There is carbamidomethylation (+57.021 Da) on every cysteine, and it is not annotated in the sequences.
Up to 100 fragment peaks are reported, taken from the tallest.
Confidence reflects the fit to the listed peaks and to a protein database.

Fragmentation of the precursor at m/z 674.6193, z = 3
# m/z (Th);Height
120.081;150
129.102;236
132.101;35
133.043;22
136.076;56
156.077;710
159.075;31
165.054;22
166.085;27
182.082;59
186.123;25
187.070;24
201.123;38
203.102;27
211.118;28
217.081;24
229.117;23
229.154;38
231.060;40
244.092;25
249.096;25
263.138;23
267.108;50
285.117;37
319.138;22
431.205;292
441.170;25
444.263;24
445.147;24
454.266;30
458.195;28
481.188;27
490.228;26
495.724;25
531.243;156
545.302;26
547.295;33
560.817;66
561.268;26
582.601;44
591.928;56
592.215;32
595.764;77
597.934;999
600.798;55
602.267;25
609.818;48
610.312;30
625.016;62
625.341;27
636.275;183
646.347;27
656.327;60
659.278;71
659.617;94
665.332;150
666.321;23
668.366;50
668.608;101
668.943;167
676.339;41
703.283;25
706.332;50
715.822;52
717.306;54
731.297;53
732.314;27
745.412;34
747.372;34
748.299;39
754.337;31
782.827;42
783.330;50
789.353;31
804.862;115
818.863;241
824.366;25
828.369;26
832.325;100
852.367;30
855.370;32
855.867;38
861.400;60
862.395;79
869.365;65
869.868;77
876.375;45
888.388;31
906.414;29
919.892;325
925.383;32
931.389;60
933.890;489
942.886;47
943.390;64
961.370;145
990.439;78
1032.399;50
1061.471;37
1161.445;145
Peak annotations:
156.077  y(1)
285.117  y(2)
445.147  y(3)
592.215  y(4)
861.400  y(6)
431.205  y(6)++
990.439  y(7)
495.724  y(7)++
1061.471  y(8)
531.243  y(8)++
595.764  y(9)++
717.306  y(12)++
782.827  y(13)++
597.934  y(15)+++
636.275  y(16)+++
231.060  b(2)
458.195  b(4)
703.283  b(7)
832.325  b(8)
961.370  b(9)
481.188  b(9)++
1032.399  b(10)
1161.445  b(11)
715.822  b(13)++
789.353  b(14)++
869.365  b(15)++
933.890  b(16)++
267.108  y(2)-H2O
731.297  y(5)-NH3
852.367  y(14)-NH3++
441.170  b(4)-NH3
925.383  b(16)-NH3++
668.608  prec-H2O+++
668.943  prec-NH3+++
159.075  int DA-CO
187.070  int DA
244.092  int GGE
120.081  imm(F)
133.043  imm(C(cam))
783.330  y(13)++ iso1
869.868  b(15)++ iso1
Possible sequences: {"DDARMGGEEAEIRFCEH": 0.99}
Formula: C81H124N26O31S2
Theoretical neutral mass: 2020.8367 Da
Mass error: -0.3 ppm
Explained intensity: 60%
Backbone bonds with an ion: 13 of 16
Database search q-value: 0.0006
Protein match: ATP-dependent RNA helicase A (DHX9, Q08211)
Location: 926-942

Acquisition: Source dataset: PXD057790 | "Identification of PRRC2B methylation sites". The sample comes from Homo sapiens. The study asks whether arginines in the RG-rich regions of the human RNA-binding protein PRRC2B are methylated. HA-tagged PRRC2B was immunoprecipitated from transfected HEK 293T cells, digested with chymotrypsin and analysed by LC-MS/MS to map methylated arginines. Anti-HA immunoprecipitation from HEK 293T cells; S-trap digestion with chymotrypsin, reduction and alkylation, Oasis HLB cleanup; nanoAcquity nanoLC on Q Exactive Plus, DDA Top10; Proteome Discoverer search for arginine methylation. Sample details: strain: HEK 293T; extract: chymotrypsin digest. Cleaved with chymotrypsin. Which fragmentation method? HCD.